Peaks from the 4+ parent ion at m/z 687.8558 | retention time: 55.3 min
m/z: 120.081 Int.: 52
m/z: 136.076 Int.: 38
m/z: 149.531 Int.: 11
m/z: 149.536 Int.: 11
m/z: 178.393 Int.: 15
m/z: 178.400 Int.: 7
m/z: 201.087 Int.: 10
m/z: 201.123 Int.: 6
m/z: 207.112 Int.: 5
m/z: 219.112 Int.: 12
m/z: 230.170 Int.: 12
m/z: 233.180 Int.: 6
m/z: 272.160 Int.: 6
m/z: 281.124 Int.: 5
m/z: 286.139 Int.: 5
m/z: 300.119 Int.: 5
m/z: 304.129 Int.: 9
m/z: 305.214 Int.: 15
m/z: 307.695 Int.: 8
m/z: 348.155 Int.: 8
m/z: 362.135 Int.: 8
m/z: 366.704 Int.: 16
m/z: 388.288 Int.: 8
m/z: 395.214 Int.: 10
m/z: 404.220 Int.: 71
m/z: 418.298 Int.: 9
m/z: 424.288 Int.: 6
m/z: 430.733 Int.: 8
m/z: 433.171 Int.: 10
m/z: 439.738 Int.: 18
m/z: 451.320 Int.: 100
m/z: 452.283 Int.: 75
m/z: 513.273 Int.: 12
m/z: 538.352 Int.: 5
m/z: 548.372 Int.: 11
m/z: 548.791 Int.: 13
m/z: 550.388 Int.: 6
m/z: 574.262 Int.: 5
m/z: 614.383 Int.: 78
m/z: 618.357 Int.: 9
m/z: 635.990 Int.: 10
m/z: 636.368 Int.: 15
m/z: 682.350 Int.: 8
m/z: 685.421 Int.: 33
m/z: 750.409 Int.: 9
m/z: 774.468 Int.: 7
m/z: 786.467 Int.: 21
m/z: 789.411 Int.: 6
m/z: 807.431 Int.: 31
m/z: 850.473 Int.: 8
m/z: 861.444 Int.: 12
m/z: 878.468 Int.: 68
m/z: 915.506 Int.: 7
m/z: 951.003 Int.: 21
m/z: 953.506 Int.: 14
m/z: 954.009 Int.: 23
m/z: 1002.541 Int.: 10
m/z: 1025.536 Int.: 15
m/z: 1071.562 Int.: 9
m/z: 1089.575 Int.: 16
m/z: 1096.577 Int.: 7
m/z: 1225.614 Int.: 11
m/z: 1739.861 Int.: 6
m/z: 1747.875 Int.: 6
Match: [+304.2071]-FPSNGAFAEYSAISSETAYK[+304.2071]
Confidence: almost certain
Not ruled out: none
PTMs: a TMTpro tag on the N-terminus and a TMTpro tag on K20
Precursor error: +0.0 ppm
Matched intensity: 64%
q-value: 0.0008
From protein: Uncharacterized protein YNL134C (YNL134C, P53912)
Neutral mass: 2747.394 Da
Residues whose order the peaks leave open: P2-S3, Y10-I13
Marked peaks:
m/z: 120.081 Int.: 52 Imm-F
m/z: 136.076 Int.: 38 Imm-Y
m/z: 149.531 Int.: 11 none
m/z: 149.536 Int.: 11 none
m/z: 178.393 Int.: 15 none
m/z: 178.400 Int.: 7 none
m/z: 201.087 Int.: 10 internal-AE
m/z: 201.123 Int.: 6 internal-IS
m/z: 207.112 Int.: 5 none
m/z: 219.112 Int.: 12 internal-AF
m/z: 230.170 Int.: 12 none
m/z: 233.180 Int.: 6 none
m/z: 272.160 Int.: 6 internal-SAI
m/z: 281.124 Int.: 5 none
m/z: 286.139 Int.: 5 none
m/z: 300.119 Int.: 5 none
m/z: 304.129 Int.: 9 none
m/z: 305.214 Int.: 15 tag ion
m/z: 307.695 Int.: 8 y2++
m/z: 348.155 Int.: 8 internal-FAE
m/z: 362.135 Int.: 8 none
m/z: 366.704 Int.: 16 none
m/z: 388.288 Int.: 8 none
m/z: 395.214 Int.: 10 none
m/z: 404.220 Int.: 71 none
m/z: 418.298 Int.: 9 none
m/z: 424.288 Int.: 6 a1
m/z: 430.733 Int.: 8 none
m/z: 433.171 Int.: 10 none
m/z: 439.738 Int.: 18 none
m/z: 451.320 Int.: 100 y1
m/z: 452.283 Int.: 75 b1
m/z: 513.273 Int.: 12 none
m/z: 538.352 Int.: 5 none
m/z: 548.372 Int.: 11 none
m/z: 548.791 Int.: 13 none
m/z: 550.388 Int.: 6 none
m/z: 574.262 Int.: 5 internal-PSNGAF
m/z: 614.383 Int.: 78 y2
m/z: 618.357 Int.: 9 b3-H2O
m/z: 635.990 Int.: 10 none
m/z: 636.368 Int.: 15 b3
m/z: 682.350 Int.: 8 none
m/z: 685.421 Int.: 33 y3
m/z: 750.409 Int.: 9 b4
m/z: 774.468 Int.: 7 none
m/z: 786.467 Int.: 21 y4
m/z: 789.411 Int.: 6 none
m/z: 807.431 Int.: 31 b5
m/z: 850.473 Int.: 8 a6
m/z: 861.444 Int.: 12 b6-NH3
m/z: 878.468 Int.: 68 b6
m/z: 915.506 Int.: 7 y5
m/z: 951.003 Int.: 21 none
m/z: 953.506 Int.: 14 none
m/z: 954.009 Int.: 23 none
m/z: 1002.541 Int.: 10 y6
m/z: 1025.536 Int.: 15 b7
m/z: 1071.562 Int.: 9 y7-H2O
m/z: 1089.575 Int.: 16 y7
m/z: 1096.577 Int.: 7 b8
m/z: 1225.614 Int.: 11 b9
m/z: 1739.861 Int.: 6 none
m/z: 1747.875 Int.: 6 none

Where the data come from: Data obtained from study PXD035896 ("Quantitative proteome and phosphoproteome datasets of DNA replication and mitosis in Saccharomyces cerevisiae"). Sample species: Saccharomyces cerevisiae. Sample conditions: strain: W303; material: cells; genotype: wild type; medium: YEPD (yeast extract, peptone, glucose); method: TMT isobaric labelling. Digestion was done with trypsin. Precursor fragmentation: HCD.